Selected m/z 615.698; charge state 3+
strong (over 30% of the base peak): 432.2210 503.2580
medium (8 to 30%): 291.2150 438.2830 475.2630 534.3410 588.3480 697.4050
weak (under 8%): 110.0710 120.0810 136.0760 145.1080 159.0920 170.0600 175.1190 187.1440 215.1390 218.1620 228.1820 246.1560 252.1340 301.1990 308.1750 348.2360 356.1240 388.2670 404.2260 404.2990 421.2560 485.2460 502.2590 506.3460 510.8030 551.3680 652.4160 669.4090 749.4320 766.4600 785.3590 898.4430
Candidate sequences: {"(+144.10)-YLLYPATLNTLFK(+144.10)": "99%"}
PTMs: an iTRAQ 4-plex tag on the N-terminus and an iTRAQ 4-plex tag on K13; Formula: C85[13C]6H141N17[15N]2O21; Monoisotopic mass: 1844.0691 Da; Explained intensity: 29%; Cleavages seen: 9 of 12; Protein: 24-hydroxycholesterol 7-alpha-hydroxylase (Cyp39a1, Q9JKJ9); Residues: 167-179; Protein's organism: Mus musculus; Precursor neutral mass: 1844.072 Da; Residues whose order the peaks leave open: P5-L8
Peak identities:
immonium F	120.0810
immonium Y	136.0760
cleaved tag	145.1080
y1	291.2150
b1	308.1750
b2	421.2560
y2	438.2830
a3	506.3460
b3	534.3410
y3	551.3680
y4	652.4160
a4	669.4090
b4	697.4050
y5-NH3	749.4320
y5	766.4600

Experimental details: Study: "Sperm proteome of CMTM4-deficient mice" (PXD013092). In terms of species, the sample is from Mus musculus. The protease used was trypsin. Analysis was carried out on Q Exactive.